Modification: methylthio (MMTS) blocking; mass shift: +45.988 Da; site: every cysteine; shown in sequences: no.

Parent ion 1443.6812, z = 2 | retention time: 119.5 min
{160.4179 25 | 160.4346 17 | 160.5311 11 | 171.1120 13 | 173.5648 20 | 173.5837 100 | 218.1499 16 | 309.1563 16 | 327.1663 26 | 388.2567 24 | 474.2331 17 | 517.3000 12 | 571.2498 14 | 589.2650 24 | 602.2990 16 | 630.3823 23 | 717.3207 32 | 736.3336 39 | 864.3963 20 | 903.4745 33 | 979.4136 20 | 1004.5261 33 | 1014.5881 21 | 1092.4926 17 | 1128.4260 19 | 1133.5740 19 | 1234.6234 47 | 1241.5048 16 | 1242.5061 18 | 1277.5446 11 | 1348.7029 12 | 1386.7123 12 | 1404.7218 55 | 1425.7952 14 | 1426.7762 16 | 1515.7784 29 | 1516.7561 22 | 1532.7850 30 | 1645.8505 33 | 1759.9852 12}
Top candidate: FDPTQFQDCIIQGLTETGTDLEAVAK (almost certain)
Theoretical neutral mass: 2885.3463 Da
Mass error: +0.5 ppm
Matched intensity: 69%
Bond coverage: 16 of 25
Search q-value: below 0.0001
Source protein: eIF5-mimic protein 2 (Bzw1, Q9CQC6)
Location: 27-52
Order not fixed by the main ion series: F1-Q5, G13-L14, G18-D20, A23-V24, A25-K26
Matched peaks:
{160.4179 25 ? | 160.4346 17 ? | 160.5311 11 ? | 171.1120 13 int. GL | 173.5648 20 ? | 173.5837 100 ? | 218.1499 16 y(2) | 309.1563 16 int. PTQ-H2O | 327.1663 26 int. PTQ | 388.2567 24 y(4) | 474.2331 17 int. PTQF | 517.3000 12 y(5) | 571.2498 14 b(5)-H2O | 589.2650 24 b(5) | 602.2990 16 int. PTQFQ | 630.3823 23 y(6) | 717.3207 32 int. PTQFQD | 736.3336 39 b(6) | 864.3963 20 b(7) | 903.4745 33 y(9) | 979.4136 20 b(8) | 1004.5261 33 y(10) | 1014.5881 21 ? | 1092.4926 17 ? | 1128.4260 19 b(9) | 1133.5740 19 y(11) | 1234.6234 47 y(12) | 1241.5048 16 b(10) | 1242.5061 18 b(10) iso1 | 1277.5446 11 ? | 1348.7029 12 ? | 1386.7123 12 y(14)-H2O | 1404.7218 55 y(14) | 1425.7952 14 ? | 1426.7762 16 ? | 1515.7784 29 y(15)-NH3 | 1516.7561 22 ? | 1532.7850 30 y(15) | 1645.8505 33 y(16) | 1759.9852 12 ?}

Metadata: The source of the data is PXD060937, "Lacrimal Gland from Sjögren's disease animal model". The origin of the sample is Mus musculus. Conditions of this sample: material: lacrimal gland; strain: NOR/LtJ (NOD-derived); health: Sjögren's disease model (dry eye); time: 38 weeks of age; extract: urea lysate, S-Trap tryptic digest. The sample was digested using trypsin. These are HCD spectra acquired on Orbitrap Fusion ETD.